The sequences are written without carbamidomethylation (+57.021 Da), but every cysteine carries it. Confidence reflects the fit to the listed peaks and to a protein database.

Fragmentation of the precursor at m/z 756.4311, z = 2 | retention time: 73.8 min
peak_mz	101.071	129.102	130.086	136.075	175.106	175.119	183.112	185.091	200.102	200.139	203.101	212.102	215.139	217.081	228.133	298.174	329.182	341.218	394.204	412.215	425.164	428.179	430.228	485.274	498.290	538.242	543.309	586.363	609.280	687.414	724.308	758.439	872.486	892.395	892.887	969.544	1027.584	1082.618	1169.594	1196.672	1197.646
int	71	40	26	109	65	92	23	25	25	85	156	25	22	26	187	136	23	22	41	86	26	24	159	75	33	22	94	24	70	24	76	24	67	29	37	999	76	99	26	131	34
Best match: TTINLPNATAQLVR, 99%
Monoisotopic mass: 1510.8467 Da | Share of listed intensity explained: 79% | Cleavages seen: 9 of 13 | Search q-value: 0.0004 | Observed mass: 1510.848 Da | Residues the ladder does not order: A10-V13
Matched peaks:
ion	m/z
y9	969.544
int IN	228.133
b4	430.228
b2	203.101
b3-H2O	298.174
y11	1196.672
y10	1082.618
b5	543.309
y1	175.119
b4-H2O	412.215
int IN-CO	200.139
y9++	485.274
immonium Q	101.071
y8	872.486
a2	175.106
int PN	212.102
int AQ	200.102
b2-H2O	185.091
y7	758.439
y5	586.363
y6	687.414
int TIN	329.182
int INL	341.218
int TI	215.139

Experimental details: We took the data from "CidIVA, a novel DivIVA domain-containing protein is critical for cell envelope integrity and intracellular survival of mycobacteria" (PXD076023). The sample: organism: Mycobacterium smegmatis; material: cell lysate immunoprecipitate; treatment: anti-FLAG pull-down; time: 12 h growth. The protease here was trypsin. Instrument: orbitrap; fragmentation: HCD.